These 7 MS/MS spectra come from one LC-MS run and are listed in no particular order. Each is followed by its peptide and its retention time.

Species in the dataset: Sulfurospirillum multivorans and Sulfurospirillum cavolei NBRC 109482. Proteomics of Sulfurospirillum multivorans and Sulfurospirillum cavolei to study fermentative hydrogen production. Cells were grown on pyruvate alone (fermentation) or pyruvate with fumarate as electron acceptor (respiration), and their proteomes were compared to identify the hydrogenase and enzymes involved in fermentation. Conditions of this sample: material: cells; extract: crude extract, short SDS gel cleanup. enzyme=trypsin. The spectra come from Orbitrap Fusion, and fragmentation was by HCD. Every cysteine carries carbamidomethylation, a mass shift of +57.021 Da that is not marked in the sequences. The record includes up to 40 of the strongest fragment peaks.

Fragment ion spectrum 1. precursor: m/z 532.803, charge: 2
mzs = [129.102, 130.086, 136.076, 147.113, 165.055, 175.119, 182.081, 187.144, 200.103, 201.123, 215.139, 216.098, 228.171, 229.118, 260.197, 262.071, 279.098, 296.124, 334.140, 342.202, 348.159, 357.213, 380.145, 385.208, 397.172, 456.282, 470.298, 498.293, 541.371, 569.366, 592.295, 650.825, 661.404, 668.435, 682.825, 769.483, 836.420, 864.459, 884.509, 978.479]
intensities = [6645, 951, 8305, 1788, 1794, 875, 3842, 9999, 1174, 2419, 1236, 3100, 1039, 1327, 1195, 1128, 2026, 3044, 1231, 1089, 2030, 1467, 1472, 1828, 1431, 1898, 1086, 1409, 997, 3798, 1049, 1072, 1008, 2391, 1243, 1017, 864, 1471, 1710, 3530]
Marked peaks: 182.081 y1, 296.124 y2, 397.172 y3, 228.171 b2, 357.213 b3, 456.282 b4, 569.366 b5, 668.435 b6, 769.483 b7, 279.098 y2-NH3, 380.145 y3-NH3, 592.295 y5-NH3, 541.371 a5, 342.202 int EVI, 470.298 int KEVI, 136.076 immonium Y
Sequences that fit: {"VKEVIVTNY": "99%"}
Eluted at 36.5 min

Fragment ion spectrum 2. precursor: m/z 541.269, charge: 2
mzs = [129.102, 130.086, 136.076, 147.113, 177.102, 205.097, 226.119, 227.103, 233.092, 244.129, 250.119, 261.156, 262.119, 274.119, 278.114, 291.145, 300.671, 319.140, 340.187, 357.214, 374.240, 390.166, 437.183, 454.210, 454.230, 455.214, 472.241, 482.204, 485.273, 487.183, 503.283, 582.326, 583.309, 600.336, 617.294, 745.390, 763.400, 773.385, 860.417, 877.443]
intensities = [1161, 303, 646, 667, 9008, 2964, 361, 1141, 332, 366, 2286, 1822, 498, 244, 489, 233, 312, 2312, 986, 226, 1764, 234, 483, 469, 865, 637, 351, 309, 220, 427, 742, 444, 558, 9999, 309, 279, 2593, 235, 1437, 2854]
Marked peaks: 147.113 y1, 261.156 y2, 374.240 y3, 503.283 y4, 600.336 y5, 300.671 y5^2, 763.400 y6, 877.443 y7, 205.097 b2, 319.140 b3, 482.204 b4, 129.102 y1-H2O, 130.086 y1-NH3, 244.129 y2-NH3, 357.214 y3-NH3, 485.273 y4-H2O, 582.326 y5-H2O, 583.309 y5-NH3, 745.390 y6-H2O, 860.417 y7-NH3, 177.102 a2, 291.145 a3, 454.210 a4, 227.103 int PE, 250.119 int NY-CO, 262.119 int FN, 278.114 int NY, 340.187 int PEL, 390.166 int YPE, 454.230 int PELN, 136.076 immonium Y
Sequences that fit: {"GFNYPELNK": "99%"}
Eluted at 40.8 min

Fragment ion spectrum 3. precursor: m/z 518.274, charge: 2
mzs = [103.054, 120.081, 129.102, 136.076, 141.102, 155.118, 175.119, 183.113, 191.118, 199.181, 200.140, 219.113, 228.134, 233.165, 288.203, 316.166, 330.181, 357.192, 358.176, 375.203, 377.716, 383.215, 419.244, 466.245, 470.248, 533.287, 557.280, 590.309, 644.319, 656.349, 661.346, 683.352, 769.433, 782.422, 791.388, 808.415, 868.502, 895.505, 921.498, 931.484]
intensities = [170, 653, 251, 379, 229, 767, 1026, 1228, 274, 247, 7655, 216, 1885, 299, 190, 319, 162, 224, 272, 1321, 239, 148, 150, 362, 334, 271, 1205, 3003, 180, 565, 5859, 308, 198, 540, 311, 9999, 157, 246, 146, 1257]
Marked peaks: 175.119 y1, 288.203 y2, 419.244 y3, 533.287 y4, 590.309 y5, 661.346 y6, 808.415 y7, 921.498 y8, 228.134 b2, 375.203 b3, 644.319 y6-NH3, 791.388 y7-NH3, 357.192 b3-H2O, 358.176 b3-NH3, 200.140 a2, 191.118 int FA-CO, 219.113 int FA, 120.081 immonium F
Sequences that fit: {"NLFAGNMLR": "99%"}
Likely interfering peptide: FGVLHEVIVSSAHR, 3+, precursor 517.62. Ions: 383.215 y3, 470.248 y4, 557.280 y5, 656.349 y6, 683.352 b6, 769.433 y7, 782.422 b7, 868.502 y8, 895.505 b8
Eluted at 51.2 min

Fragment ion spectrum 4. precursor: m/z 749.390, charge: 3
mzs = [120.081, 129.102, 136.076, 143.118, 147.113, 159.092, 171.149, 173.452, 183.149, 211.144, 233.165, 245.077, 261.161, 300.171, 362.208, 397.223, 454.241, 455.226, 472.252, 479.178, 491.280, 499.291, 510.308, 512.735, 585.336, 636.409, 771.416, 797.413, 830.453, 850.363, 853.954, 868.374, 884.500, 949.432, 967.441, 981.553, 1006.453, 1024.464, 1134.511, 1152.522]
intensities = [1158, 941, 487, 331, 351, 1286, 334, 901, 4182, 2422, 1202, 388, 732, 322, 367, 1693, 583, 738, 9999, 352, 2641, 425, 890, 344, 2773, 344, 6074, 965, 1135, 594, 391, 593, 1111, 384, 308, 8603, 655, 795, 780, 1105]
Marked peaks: 147.113 y1, 472.252 y5, 585.336 y6, 771.416 y7, 884.500 y8, 981.553 y9, 491.280 y9^2, 261.161 b2, 362.208 b3, 868.374 b7, 967.441 b8, 1024.464 b9, 1152.522 b11, 129.102 y1-H2O, 455.226 y5-NH3, 850.363 b7-H2O, 949.432 b8-H2O, 1006.453 b9-H2O, 1134.511 b11-H2O, 233.165 a2, 183.149 int LP-CO, 211.144 int LP, 245.077 int DE, 300.171 int IW, 397.223 int PIW, 479.178 int TFDD, 510.308 int LPIW, 120.081 immonium F, 159.092 immonium W
Sequences that fit: {"LFTFDDEVGAGLPIWLPNGGK": "99%"}
Eluted at 91.1 min

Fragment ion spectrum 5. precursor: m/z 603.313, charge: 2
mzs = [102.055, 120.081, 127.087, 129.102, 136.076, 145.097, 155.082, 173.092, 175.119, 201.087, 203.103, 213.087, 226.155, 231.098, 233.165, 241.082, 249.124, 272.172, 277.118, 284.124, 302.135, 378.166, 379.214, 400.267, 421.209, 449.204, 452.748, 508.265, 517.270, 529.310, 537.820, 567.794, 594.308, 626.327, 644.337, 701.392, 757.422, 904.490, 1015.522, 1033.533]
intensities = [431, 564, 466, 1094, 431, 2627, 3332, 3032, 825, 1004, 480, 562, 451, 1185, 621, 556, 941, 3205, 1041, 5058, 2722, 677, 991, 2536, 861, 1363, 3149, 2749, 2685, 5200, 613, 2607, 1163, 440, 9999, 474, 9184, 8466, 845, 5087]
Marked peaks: 175.119 y1, 272.172 y2, 400.267 y3, 529.310 y4, 644.337 y5, 757.422 y6, 379.214 y6^2, 904.490 y7, 452.748 y7^2, 1033.533 y8, 517.270 y8^2, 567.794 y9^2, 173.092 b2, 302.135 b3, 449.204 b4, 626.327 y5-H2O, 1015.522 y8-H2O, 508.265 y8-H2O^2, 155.082 b2-H2O, 284.124 b3-H2O, 145.097 a2, 421.209 a4, 594.308 p-H2O^2, 203.103 int TE-CO, 213.087 int TE-H2O, 226.155 int KP, 231.098 int TE, 249.124 int EF-CO, 277.118 int EF, 378.166 int TEF, 102.055 immonium E, 120.081 immonium F
Sequences that fit: {"ATEFLDEKPR": "99%"}
Eluted at 26.9 min

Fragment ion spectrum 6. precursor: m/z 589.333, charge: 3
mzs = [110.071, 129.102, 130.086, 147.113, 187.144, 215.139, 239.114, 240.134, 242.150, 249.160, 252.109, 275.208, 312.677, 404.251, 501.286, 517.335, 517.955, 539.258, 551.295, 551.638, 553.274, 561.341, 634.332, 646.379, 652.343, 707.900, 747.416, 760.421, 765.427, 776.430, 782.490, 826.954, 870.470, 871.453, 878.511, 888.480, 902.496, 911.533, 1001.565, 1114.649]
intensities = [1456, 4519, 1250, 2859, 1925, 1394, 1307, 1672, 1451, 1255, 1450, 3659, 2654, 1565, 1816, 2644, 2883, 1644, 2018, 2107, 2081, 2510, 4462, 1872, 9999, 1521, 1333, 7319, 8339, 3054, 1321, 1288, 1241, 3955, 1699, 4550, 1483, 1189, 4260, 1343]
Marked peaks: 147.113 y1, 275.208 y2, 404.251 y3, 517.335 y4, 646.379 y5, 760.421 y6, 888.480 y7, 1001.565 y8, 501.286 y8^2, 1114.649 y9, 707.900 y12^2, 776.430 y13^2, 517.955 y13^3, 826.954 y14^2, 551.638 y14^3, 215.139 b2, 553.274 b5, 652.343 b6, 765.427 b7, 878.511 b8, 129.102 y1-H2O, 130.086 y1-NH3, 870.470 y7-H2O, 871.453 y7-NH3, 634.332 b6-H2O, 747.416 b7-H2O, 187.144 a2, 239.114 int TH, 242.150 int LQ, 252.109 int HN, 110.071 immonium H
Sequences that fit: {"ITHNSVILQNEIEKK": "99%"}
Eluted at 31.5 min

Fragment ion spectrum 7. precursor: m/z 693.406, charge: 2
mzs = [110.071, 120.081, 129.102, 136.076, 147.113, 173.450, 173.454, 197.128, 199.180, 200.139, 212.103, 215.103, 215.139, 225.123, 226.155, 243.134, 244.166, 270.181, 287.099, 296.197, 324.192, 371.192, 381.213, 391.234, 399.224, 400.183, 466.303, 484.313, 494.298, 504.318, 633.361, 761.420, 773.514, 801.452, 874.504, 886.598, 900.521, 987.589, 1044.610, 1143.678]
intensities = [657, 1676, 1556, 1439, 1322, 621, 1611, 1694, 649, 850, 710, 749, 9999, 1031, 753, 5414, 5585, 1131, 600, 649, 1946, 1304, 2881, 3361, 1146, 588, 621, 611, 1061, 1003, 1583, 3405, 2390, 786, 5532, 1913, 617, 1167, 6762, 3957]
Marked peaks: 147.113 y1, 244.166 y2, 391.234 y3, 504.318 y4, 633.361 y5, 761.420 y6, 381.213 y6^2, 874.504 y7, 987.589 y8, 494.298 y8^2, 1044.610 y9, 1143.678 y10, 243.134 b2, 399.224 b4, 129.102 y1-H2O, 226.155 y2-H2O, 225.123 b2-H2O, 324.192 b3-H2O, 215.139 a2, 270.181 int IVG, 371.192 int LQE, 120.081 immonium F
Sequences that fit: {"EIVGLLQELFPK": "99%"}
Eluted at 87.3 min